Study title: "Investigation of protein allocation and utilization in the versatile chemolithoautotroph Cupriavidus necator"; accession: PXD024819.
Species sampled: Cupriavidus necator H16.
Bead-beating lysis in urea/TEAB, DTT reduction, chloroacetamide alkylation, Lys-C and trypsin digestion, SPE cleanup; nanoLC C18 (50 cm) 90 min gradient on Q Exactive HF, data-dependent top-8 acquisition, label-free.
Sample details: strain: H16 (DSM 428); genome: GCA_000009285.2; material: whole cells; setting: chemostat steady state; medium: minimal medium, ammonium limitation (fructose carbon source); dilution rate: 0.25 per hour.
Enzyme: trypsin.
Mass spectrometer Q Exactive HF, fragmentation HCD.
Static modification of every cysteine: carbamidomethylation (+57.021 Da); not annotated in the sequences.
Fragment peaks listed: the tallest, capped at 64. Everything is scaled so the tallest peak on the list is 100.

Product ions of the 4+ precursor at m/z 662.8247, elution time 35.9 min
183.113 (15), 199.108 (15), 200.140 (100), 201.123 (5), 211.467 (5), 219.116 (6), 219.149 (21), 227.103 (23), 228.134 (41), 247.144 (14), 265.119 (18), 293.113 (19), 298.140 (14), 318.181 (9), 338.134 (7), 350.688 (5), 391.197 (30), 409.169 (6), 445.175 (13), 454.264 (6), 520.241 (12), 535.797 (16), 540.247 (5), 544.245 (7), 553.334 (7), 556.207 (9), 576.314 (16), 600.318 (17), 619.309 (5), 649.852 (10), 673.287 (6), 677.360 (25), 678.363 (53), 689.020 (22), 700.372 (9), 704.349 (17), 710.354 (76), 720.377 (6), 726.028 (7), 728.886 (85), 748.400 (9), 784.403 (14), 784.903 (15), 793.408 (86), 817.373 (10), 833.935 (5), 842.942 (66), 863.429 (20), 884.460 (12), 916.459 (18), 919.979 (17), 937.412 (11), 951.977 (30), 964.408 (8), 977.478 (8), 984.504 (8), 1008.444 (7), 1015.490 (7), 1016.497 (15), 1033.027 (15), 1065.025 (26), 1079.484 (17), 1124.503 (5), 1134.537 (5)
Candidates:
  NLYEPEAM(+15.99)VETGVEYHAIGRPTR | 99%
PTMs: oxidation on M8 | Formula: C115H178N32O38S | Calculated mass: 2647.2701 Da | Precursor mass error: -0.1 ppm | Matched intensity: 75% | Bond coverage: 14 of 22 | Observed mass: 2647.270 Da | Order not shown by the fragments: N1-L2, H16-R23
Explained peaks: y8 2+ (454.264) | y9 2+ (535.797) | y10 2+ (600.318) | y11 2+ (649.852) | y12 2+ (678.363) | y13 2+ (728.886) | y14 2+ (793.408) | y15 2+ (842.942) | y16 2+ (916.459) | y17 2+ (951.977) | y18 2+ (1016.497) | y19 2+ (1065.025) | y19 3+ (710.354) | b2 (228.134) | b3 (391.197) | b4 (520.241) | b7 (817.373) | b8 (964.408) | y13-NH3 2+ (720.377) | y14-H2O 2+ (784.403) | y15-H2O 2+ (833.935) | y16-CH4SO 2+ (884.460) | y17-CH4SO 2+ (919.979) | y18-CH4SO 2+ (984.504) | y19-CH4SO 2+ (1033.027) | a2 (200.140) | internal-PT (199.108) | internal-EP (227.103) | internal-YE-CO (265.119) | internal-YE (293.113) | internal-PEA (298.140) | internal-PEAM(+15.99) (445.175) | internal-PEAM(+15.99)V (544.245) | internal-PEAM(+15.99)VE (673.287) | y14-H2O 2+ 13C (784.903)
Another precursor seems to contribute: KPDVIM(+15.99)YGGM(+15.99)DATGGPFAK [z=3] - b5 (553.334) | y6 (576.314) | y7 (677.360) | b6 (700.372) | y8 (748.400) | b7 (863.429) | b9 (977.478) | y12 (1124.503)